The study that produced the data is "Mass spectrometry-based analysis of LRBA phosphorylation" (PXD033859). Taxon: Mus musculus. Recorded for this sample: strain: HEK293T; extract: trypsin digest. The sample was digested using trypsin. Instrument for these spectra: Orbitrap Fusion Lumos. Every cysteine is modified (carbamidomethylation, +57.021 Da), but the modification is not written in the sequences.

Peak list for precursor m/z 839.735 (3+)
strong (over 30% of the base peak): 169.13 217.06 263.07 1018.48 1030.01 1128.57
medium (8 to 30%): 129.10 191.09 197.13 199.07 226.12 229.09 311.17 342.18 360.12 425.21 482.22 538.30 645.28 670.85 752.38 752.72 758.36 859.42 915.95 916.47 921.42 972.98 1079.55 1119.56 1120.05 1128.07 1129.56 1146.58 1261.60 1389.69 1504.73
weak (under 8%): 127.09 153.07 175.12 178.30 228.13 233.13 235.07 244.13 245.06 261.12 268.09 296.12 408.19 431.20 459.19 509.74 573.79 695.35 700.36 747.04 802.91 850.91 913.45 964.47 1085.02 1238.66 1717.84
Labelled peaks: 175.12 -> y1+ +R | 482.22 -> y3+ +CF | 645.28 -> y4+ +Y | 758.36 -> y5+ +L | 921.42 -> y6+ +Y | 1018.48 -> y7+ +P | 509.74 -> y7++ | 1146.58 -> y8+ +K | 573.79 -> y8++ | 1261.60 -> y9+ +D | 1389.69 -> y10+ +K | 695.35 -> y10++ | 1504.73 -> y11+ +D | 1717.84 -> y13+ +NV | 859.42 -> y13++ | 915.95 -> y14++ +I | 972.98 -> y15++ +N | 1030.01 -> y16++ +N | 1079.55 -> y17++ +V | 1128.07 -> y18++ +P | 752.38 -> y18+++ | 263.07 -> b2+ +M(+15.99)D | 360.12 -> b3+ +P | 459.19 -> b4+ +V | 1129.56 -> y8-NH3+ | 850.91 -> y13-NH3++ | 964.47 -> y15-NH3++ | 1119.56 -> y18-NH3++ | 199.07 -> b2-CH4SO+ | 245.06 -> b2-H2O+ | 296.12 -> b3-CH4SO+ | 235.07 -> a2+ | 431.20 -> a4+ | 169.13 -> int(PV-CO) | 197.13 -> int(PV) | 228.13 -> int(NI) | 229.09 -> int(NN) | 233.13 -> int(PY-CO) | 244.13 -> int(DK) | 261.12 -> int(PY) | 311.17 -> int(PVN) | 342.18 -> int(NNI) | 425.21 -> int(PVNN) | 752.72 -> y18+++ isotope | 1128.57 -> y18++ isotope
Candidates, best first:
1) M(+15.99)DPVNNINVDKDKPYLYCFR - secure, 99%
Modified residues: oxidation on M1
Calculated monoisotopic mass: 2516.1828 Da
Bonds covered: 16 of 19
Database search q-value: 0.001
Protein: Lipopolysaccharide-responsive and beige-like anchor protein (Lrba, Q9ESE1)
Protein positions: 239-258